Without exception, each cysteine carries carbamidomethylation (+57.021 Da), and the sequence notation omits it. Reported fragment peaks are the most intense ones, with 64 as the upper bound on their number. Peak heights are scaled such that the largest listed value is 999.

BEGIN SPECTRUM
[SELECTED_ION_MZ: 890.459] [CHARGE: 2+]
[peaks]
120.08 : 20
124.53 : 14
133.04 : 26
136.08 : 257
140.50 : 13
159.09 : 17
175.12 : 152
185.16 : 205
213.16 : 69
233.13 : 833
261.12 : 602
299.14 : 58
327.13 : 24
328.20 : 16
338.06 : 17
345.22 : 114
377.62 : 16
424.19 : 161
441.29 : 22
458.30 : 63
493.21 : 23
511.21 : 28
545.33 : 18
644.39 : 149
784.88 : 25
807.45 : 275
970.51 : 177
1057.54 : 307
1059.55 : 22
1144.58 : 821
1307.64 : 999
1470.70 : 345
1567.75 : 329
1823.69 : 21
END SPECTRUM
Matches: {"VLPYYSSYYWIGIR": 0.99}
PTMs: none
Formula: C89H122N18O21
Explained intensity: 96%
Bond coverage: 11 of 13
From protein: P-selectin (SELP, P16109)
Position in protein: 82-95
Annotated peaks: 175.12 y1, 345.22 y3, 458.30 y4, 644.39 y5, 807.45 y6, 970.51 y7, 1057.54 y8, 1144.58 y9, 1307.64 y10, 1470.70 y11, 1567.75 y12, 213.16 b2, 328.20 y3-NH3, 185.16 a2, 233.13 internal PY-CO, 261.12 internal PY, 299.14 internal YY-CO, 327.13 internal YY, 424.19 internal PYY, 511.21 internal PYYS, 136.08 Imm-Y, 159.09 Imm-W

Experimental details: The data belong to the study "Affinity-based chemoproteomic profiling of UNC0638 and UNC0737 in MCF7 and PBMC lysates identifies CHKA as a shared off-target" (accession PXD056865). The specimen is from Homo sapiens. Conditions of this sample: strain: peripheral blood mononuclear cells; material: whole cell lysate; extract: affinity pull-down on immobilised UNC0965 (biotinylated UNC0638). Digestion enzyme: trypsin. The mass spectrometer was Q Exactive. Where isotope peaks gave a fragment's charge, it was converted to its singly charged m/z.